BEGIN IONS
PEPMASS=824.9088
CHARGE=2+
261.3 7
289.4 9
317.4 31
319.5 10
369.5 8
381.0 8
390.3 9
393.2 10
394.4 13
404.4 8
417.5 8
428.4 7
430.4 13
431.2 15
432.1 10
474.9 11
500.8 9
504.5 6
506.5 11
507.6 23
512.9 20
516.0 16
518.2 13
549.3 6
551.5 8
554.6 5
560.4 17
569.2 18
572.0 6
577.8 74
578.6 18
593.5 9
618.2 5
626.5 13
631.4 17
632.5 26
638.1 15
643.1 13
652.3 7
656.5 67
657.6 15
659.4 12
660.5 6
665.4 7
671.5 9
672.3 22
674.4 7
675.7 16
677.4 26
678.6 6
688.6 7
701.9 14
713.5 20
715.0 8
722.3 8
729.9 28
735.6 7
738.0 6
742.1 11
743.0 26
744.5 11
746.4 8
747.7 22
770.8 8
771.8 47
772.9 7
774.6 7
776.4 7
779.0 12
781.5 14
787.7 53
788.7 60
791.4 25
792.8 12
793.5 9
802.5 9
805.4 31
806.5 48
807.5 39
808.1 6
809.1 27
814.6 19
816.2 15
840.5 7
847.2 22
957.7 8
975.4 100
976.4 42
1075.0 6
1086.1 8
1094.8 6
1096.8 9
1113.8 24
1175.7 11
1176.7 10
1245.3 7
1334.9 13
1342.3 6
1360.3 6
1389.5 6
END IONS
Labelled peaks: y3 = 404.4; y4 = 518.2; y5 = 631.4; b7-H2O = 656.5; b7-H2O isotope = 657.6; b7 = 674.4; b8-H2O = 713.5; y14++ = 738.0; y6 = 746.4; y15++ = 781.5; b9 = 802.5; parent-H2O++ = 816.2; y7 = 847.2; y9 = 975.4; y9 isotope = 976.4; y11 = 1175.7; y11 isotope = 1176.7
Interpretation: SSSVITVGATDINDNR
Posterior probability: 0.99
Mods: none; Elemental formula: C66H113N21O28; Theoretical neutral mass: 1647.8064 Da; Explained intensity: 23%; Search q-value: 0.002; From protein: Peptidase S8/S53 domain-containing protein (M408DRAFT_80385, A0A0C2WVW1); Observed mass: 1647.803 Da

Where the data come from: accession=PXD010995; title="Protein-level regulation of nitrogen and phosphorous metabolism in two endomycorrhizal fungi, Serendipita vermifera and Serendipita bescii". The sample is from Serendipita vermifera MAFF 305830. Experimental condition: method: 2D LC-MS/MS, LTQ Orbitrap. enzyme=trypsin. Fragment m/z values are accurate only to about 0.5.